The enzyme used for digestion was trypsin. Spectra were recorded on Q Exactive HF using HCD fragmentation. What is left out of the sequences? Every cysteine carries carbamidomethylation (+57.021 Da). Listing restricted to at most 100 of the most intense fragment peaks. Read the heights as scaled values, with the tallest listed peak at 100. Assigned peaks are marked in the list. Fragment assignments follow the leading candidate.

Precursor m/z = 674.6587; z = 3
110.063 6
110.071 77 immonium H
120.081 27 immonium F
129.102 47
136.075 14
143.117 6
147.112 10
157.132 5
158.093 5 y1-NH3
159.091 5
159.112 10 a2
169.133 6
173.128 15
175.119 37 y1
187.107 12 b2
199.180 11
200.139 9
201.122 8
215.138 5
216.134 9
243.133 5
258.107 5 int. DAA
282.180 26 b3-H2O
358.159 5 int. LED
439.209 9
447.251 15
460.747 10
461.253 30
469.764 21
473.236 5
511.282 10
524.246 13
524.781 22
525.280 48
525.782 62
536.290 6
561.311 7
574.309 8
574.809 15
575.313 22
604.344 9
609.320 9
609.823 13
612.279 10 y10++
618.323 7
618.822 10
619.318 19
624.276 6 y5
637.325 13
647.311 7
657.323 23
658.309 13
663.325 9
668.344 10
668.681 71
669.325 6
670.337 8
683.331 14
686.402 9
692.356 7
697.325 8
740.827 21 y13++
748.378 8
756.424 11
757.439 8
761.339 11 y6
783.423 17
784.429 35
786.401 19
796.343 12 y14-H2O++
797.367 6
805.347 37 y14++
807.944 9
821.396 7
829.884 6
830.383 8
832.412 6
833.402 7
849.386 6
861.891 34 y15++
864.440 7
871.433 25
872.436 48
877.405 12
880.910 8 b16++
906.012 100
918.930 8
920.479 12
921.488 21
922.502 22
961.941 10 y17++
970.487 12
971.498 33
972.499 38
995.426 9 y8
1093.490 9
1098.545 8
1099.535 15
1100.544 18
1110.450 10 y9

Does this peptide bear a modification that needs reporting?
Yes. Reportable: oxidation on M16.

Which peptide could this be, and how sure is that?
{"VSILEDAALDSFHSQM[Oxidation]SR": "99%"}

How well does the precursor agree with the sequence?
Theoretical m/z 674.6581; mass error +0.9 ppm.